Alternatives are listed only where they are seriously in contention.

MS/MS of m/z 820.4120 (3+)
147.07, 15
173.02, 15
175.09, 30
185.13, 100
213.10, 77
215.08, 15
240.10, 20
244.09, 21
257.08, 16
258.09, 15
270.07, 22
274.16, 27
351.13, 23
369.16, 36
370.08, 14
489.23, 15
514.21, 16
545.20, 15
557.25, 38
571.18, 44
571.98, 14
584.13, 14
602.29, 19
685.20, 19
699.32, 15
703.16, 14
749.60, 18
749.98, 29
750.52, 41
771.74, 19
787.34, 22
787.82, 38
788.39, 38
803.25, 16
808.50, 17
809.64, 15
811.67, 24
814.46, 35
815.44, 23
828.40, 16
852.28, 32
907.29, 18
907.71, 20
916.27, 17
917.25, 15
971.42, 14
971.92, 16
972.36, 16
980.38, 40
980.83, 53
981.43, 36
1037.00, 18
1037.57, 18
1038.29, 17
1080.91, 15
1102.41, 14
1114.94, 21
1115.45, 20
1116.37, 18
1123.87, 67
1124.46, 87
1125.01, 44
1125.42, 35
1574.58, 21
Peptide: VLSSIEQKSNEEGSE(+14.02)EKGPE(+14.02)VR (confidence 0.70); VLSSIEQKSNEEGSE(+14.02)E(+14.02)KGPEVR (confidence 0.05); VLSSIEQKSNEEGSEE(+14.02)KGPE(+14.02)VR (confidence 0.05)
Identified fragments (best match):
147.07, 15 [none]
173.02, 15 [none]
175.09, 30 [y1]
185.13, 100 [a2]
213.10, 77 [b2]
215.08, 15 [none]
240.10, 20 [none]
244.09, 21 [none]
257.08, 16 [y2-NH3]
258.09, 15 [none]
270.07, 22 [none]
274.16, 27 [y2]
351.13, 23 [none]
369.16, 36 [b4-H2O]
370.08, 14 [none]
489.23, 15 [none]
514.21, 16 [y4]
545.20, 15 [none]
557.25, 38 [none]
571.18, 44 [y5]
571.98, 14 [y5 13C]
584.13, 14 [none]
602.29, 19 [none]
685.20, 19 [none]
699.32, 15 [y6]
703.16, 14 [none]
749.60, 18 [none]
749.98, 29 [y20+++]
750.52, 41 [none]
771.74, 19 [none]
787.34, 22 [none]
787.82, 38 [y14++]
788.39, 38 [none]
803.25, 16 [none]
808.50, 17 [none]
809.64, 15 [none]
811.67, 24 [none]
814.46, 35 [precursor-H2O+++]
815.44, 23 [none]
828.40, 16 [y7]
852.28, 32 [y15++]
907.29, 18 [none]
907.71, 20 [none]
916.27, 17 [y16++]
917.25, 15 [none]
971.42, 14 [y8]
971.92, 16 [none]
972.36, 16 [b9]
980.38, 40 [none]
980.83, 53 [y17++]
981.43, 36 [none]
1037.00, 18 [y18++]
1037.57, 18 [none]
1038.29, 17 [none]
1080.91, 15 [y19++]
1102.41, 14 [none]
1114.94, 21 [none]
1115.45, 20 [y10]
1116.37, 18 [y10 13C]
1123.87, 67 [none]
1124.46, 87 [y20++]
1125.01, 44 [none]
1125.42, 35 [none]
1574.58, 21 [y14]

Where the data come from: This sample is of Homo sapiens origin. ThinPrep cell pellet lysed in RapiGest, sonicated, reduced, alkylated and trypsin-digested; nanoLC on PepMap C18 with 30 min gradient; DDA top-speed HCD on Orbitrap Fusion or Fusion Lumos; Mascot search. Sample details: material: cervical cytology cells (ThinPrep liquid-based sample); method: Orbitrap Fusion Lumos, DDA. Digest: trypsin. Fragment tolerance: 0.5 m/z.